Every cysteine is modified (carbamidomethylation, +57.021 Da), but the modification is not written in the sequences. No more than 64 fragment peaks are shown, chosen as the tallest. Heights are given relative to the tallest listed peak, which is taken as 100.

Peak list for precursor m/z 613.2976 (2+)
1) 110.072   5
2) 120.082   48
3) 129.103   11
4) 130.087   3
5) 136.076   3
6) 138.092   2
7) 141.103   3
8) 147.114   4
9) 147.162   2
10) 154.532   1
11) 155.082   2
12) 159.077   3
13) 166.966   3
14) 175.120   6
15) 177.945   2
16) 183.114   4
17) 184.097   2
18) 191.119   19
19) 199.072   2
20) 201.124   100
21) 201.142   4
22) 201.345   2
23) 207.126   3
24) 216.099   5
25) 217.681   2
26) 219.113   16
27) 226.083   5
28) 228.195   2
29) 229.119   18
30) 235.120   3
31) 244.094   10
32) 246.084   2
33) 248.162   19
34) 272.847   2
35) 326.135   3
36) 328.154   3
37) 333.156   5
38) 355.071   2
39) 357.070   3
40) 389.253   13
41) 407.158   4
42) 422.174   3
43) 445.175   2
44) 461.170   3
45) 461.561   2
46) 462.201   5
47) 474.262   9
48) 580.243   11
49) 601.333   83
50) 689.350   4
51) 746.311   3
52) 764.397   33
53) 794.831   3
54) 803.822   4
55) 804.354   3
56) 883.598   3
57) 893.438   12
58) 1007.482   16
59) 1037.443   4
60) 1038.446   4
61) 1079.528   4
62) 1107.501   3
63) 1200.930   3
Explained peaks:
175.120 → y1+ +R
389.253 → y3+ +IT
601.333 → y5+ +PN[Deamidated]
764.397 → y6+ +Y
893.438 → y7+ +E
1007.482 → y8+ +N
219.113 → b2+ +FA
333.156 → b3+ +N
462.201 → b4+ +E
445.175 → b4-NH3+
191.119 → a2+
201.124 → internal N[Deamidated]I-CO
216.099 → internal NE-CO
226.083 → internal NE-H2O
229.119 → internal N[Deamidated]I
244.094 → internal NE
407.158 → internal NEY
120.082 → Imm-F
136.076 → Imm-Y
What it could be: {"FANEYPN[Deamidated]ITR": "99%"}
Mods: deamidation on N7
Formula: C55H80N14O18
Matched intensity: 71%
Cleavages seen: 6 of 9
Source protein: Carboxypeptidase D (CPD, O75976)
Position in protein: 516-525
Order not shown by the fragments: F1-A2, P6-N7, I8-T9

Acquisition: The sample comes from Homo sapiens. Peptides were produced with trypsin as the protease. Fragmented by HCD.